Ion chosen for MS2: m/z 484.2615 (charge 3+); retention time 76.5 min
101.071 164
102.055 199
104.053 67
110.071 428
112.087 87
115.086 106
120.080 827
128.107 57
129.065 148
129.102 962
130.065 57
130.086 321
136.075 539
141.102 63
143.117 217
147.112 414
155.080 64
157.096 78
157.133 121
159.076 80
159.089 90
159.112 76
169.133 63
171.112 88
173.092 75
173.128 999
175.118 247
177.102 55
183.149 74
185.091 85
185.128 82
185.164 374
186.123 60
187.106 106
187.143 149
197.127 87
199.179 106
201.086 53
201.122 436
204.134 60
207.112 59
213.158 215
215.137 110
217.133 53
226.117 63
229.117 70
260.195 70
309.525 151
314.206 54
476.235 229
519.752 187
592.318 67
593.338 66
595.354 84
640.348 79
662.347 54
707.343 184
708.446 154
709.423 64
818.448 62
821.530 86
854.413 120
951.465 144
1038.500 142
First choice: TVLVSPFDRSAMK [weak]; else TVIVSPFDRSAMK [weak]
The I/L forms fit the peaks equally well.
Fragment matches under the best match:
imm. M 104.05
imm. R-NH3 112.09
imm. F 120.08
y1-H2O 129.10
y1-NH3 130.09
y1 147.11
a2 173.13
b2 201.12
b3 314.21
y8++ 476.24
y9++ 519.75
y5 592.32
y6 707.34
y7 854.41
y8 951.47
y9 1038.50

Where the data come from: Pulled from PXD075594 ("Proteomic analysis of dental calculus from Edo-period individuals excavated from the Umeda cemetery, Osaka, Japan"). Experimental condition: organism: Homo sapiens; material: dental calculus (archaeological). Enzymatic digestion was performed using trypsin. Acquired on Q Exactive Plus with HCD.